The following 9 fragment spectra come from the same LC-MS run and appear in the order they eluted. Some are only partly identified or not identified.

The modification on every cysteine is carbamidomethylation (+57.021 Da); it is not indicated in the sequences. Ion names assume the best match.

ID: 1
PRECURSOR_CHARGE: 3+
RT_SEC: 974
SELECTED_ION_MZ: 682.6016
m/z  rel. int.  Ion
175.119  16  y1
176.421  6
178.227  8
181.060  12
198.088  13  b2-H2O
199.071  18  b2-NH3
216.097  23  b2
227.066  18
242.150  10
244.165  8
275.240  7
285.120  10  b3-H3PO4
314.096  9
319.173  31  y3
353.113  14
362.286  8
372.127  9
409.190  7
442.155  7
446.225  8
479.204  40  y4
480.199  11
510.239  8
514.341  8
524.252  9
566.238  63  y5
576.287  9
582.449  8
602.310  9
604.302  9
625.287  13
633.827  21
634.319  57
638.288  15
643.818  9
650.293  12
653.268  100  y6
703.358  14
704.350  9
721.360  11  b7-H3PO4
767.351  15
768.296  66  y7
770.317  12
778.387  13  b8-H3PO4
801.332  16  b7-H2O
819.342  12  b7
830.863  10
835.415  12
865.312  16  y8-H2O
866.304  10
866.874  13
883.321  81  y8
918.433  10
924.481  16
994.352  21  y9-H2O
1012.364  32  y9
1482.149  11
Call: SQS[+79.9663]LHSVGGTEDDSSCGSR (prob. 90%) / SQSLHS[+79.9663]VGGTEDDSSCGSR (prob. 10%)
The site of the modification is ambiguous.
Mass error: +1.8 ppm
Matched intensity: 56%

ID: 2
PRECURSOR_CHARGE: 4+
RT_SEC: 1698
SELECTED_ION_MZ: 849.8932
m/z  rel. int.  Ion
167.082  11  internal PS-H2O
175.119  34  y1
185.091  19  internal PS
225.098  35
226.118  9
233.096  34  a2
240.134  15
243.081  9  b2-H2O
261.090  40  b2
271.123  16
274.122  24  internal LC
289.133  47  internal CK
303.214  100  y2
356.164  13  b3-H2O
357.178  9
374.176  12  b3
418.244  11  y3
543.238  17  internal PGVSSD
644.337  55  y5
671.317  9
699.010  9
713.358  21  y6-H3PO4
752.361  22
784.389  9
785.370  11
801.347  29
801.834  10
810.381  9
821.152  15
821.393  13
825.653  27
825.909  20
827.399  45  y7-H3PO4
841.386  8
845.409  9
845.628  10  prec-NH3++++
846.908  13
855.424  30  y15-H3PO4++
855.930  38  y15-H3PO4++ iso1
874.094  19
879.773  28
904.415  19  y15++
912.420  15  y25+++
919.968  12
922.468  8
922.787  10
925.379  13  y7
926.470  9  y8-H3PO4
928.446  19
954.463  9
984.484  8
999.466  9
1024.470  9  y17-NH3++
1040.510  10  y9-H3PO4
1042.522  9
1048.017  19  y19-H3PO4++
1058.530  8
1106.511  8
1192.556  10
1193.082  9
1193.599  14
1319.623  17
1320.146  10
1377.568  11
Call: EMLCKPGVSSDGAEKPSVKEENVNS[+79.9663]PEDKR (prob. 99%)
Mass error: +1.8 ppm
Matched intensity: 56%

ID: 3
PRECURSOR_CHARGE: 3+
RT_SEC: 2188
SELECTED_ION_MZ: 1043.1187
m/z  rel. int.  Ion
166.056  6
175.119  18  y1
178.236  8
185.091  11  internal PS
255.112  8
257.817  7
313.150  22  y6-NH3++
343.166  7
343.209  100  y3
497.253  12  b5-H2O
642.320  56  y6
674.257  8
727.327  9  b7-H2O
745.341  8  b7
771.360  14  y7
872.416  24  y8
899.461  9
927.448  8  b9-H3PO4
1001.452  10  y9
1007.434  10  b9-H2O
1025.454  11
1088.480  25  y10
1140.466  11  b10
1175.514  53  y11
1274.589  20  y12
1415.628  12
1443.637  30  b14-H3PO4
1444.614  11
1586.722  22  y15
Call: RAASETES[+79.9663]LDQGSEPSQVSSETEPSDPAR (prob. 50%) / RAAS[+79.9663]ETESLDQGSEPSQVSSETEPSDPAR (prob. 25%) / RAASET[+79.9663]ESLDQGSEPSQVSSETEPSDPAR (prob. 10%)
The site of the modification is ambiguous.

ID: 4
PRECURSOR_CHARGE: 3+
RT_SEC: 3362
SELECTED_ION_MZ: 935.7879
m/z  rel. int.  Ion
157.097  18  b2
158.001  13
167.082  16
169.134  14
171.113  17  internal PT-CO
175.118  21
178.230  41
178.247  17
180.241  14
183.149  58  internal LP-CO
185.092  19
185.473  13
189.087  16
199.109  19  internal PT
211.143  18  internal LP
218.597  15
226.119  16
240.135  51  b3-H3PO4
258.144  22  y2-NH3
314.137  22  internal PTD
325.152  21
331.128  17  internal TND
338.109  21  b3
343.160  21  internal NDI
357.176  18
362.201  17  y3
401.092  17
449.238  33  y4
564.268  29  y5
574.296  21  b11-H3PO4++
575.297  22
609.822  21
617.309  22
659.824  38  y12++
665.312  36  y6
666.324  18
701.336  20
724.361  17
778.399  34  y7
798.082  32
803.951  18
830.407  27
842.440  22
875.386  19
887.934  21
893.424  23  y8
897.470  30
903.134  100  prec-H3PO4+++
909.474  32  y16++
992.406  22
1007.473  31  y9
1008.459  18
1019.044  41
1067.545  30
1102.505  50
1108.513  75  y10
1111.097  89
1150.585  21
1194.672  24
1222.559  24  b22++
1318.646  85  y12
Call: VGT[+79.9663]PTDIHSEKELPITNDITDSSQK (prob. 80%) / VGTPTDIHS[+79.9663]EKELPITNDITDSSQK (prob. 5%)
The site of the modification is ambiguous.

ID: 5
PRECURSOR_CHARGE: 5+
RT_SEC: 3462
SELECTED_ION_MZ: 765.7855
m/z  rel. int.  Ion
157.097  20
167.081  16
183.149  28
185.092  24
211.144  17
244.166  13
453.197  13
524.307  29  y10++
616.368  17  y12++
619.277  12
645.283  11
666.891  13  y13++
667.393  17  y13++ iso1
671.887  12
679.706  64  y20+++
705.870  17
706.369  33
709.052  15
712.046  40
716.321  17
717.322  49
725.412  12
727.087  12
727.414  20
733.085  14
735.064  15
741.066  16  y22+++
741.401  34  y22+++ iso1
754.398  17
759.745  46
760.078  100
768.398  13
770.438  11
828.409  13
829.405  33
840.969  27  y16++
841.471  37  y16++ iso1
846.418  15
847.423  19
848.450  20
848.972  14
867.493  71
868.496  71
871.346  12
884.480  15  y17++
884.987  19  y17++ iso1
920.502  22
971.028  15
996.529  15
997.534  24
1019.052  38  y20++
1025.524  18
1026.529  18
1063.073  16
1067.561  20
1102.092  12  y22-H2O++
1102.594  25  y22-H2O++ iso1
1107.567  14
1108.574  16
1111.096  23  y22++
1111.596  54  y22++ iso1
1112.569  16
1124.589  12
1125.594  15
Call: IAKT[+79.9663]PS[+79.9663]PPEEPSPLPSPTASPNHTLAPASPAPVRPR (prob. 15%) / IAKTPS[+79.9663]PPEEPS[+79.9663]PLPSPTASPNHTLAPASPAPVRPR (prob. 15%) / IAKTPS[+79.9663]PPEEPSPLPS[+79.9663]PTASPNHTLAPASPAPVRPR (prob. 15%) / IAKT[+79.9663]PSPPEEPS[+79.9663]PLPSPTASPNHTLAPASPAPVRPR (prob. 10%)
The site of the modification is ambiguous.

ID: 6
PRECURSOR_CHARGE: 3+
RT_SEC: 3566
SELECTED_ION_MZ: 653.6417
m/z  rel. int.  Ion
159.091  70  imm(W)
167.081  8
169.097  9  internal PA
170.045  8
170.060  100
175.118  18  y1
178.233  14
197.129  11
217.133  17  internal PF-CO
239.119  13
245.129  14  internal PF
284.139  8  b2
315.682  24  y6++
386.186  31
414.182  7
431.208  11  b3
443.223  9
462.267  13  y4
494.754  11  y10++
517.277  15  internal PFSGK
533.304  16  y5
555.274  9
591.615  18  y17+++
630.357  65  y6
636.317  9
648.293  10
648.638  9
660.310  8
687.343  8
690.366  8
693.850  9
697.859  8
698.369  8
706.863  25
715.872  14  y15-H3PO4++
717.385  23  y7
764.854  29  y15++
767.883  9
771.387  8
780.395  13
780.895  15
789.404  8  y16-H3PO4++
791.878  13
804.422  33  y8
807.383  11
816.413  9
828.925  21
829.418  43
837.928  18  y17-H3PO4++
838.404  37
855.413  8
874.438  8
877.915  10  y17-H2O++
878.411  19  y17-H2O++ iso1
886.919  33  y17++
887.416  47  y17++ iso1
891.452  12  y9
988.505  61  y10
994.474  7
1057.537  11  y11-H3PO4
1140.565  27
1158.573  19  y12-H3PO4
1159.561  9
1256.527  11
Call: WPFSGKTS[+79.9663]PSSSPASLSR (prob. 95%)
Mass error: +5.0 ppm
Matched intensity: 54%

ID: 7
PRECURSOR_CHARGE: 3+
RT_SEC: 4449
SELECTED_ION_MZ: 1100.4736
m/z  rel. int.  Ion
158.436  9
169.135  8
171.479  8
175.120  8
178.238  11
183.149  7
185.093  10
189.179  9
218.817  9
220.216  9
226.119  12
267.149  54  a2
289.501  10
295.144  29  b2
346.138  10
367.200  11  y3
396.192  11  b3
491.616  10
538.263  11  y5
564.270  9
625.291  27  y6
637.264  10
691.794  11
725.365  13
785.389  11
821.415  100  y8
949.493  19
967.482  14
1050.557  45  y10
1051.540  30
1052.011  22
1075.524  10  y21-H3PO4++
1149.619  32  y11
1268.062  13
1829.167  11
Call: FFTTGS[+79.9663]DSESESS[+79.9663]LSGEELVTKPVSGNYGK (prob. 10%) / FFTTGS[+79.9663]DSESESSLS[+79.9663]GEELVTKPVSGNYGK (prob. 10%) / FFTTGSDS[+79.9663]ESESS[+79.9663]LSGEELVTKPVSGNYGK (prob. 10%) / FFTTGSDS[+79.9663]ESESSLS[+79.9663]GEELVTKPVSGNYGK (prob. 10%)
The site of the modification is ambiguous.

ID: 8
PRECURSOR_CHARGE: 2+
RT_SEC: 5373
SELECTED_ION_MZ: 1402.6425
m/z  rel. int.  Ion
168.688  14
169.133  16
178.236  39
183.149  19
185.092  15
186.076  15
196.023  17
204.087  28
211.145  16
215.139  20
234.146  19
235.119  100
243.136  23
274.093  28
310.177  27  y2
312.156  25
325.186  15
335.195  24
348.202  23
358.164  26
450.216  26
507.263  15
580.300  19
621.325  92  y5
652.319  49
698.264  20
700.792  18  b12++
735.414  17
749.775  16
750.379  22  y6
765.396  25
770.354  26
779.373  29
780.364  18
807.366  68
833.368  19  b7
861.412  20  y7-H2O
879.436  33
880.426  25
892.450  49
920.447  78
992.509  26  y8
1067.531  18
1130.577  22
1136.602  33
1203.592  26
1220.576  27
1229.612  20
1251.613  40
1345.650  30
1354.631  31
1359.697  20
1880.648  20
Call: EHSNEHVTES[+79.9663]VADLLALEEPVDYK (prob. 55%) / EHSNEHVT[+79.9663]ESVADLLALEEPVDYK (prob. 30%)
The site of the modification is ambiguous.

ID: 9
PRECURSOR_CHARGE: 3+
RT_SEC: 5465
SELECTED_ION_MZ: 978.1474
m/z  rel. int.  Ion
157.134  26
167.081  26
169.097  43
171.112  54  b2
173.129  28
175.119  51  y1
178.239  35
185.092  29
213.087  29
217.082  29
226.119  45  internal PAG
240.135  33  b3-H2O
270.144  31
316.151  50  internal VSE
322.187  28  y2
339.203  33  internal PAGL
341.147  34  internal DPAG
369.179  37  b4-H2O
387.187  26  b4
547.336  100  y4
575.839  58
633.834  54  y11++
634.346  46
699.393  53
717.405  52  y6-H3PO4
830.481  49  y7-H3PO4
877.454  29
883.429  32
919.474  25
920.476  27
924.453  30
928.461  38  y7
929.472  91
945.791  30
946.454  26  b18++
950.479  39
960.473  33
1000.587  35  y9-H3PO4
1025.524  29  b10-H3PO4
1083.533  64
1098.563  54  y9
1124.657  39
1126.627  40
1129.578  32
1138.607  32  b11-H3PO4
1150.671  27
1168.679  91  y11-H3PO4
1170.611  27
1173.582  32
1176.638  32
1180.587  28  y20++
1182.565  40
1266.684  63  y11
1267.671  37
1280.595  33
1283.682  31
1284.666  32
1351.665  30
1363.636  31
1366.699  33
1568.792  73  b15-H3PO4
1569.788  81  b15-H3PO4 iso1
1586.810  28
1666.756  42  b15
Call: AVSEVSINRS[+79.9663]LDSLDPAGLLTS[+79.9663]PKFR (prob. 45%) / AVSEVS[+79.9663]INRSLDSLDPAGLLTS[+79.9663]PKFR (prob. 25%) / AVSEVSINRSLDS[+79.9663]LDPAGLLTS[+79.9663]PKFR (prob. 20%)
The site of the modification is ambiguous.

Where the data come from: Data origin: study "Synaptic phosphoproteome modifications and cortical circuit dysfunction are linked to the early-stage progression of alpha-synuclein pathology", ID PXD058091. The sample comes from Mus musculus. Proteins were cut into peptides with trypsin. MS/MS on Orbitrap Fusion Lumos, fragmentation by HCD.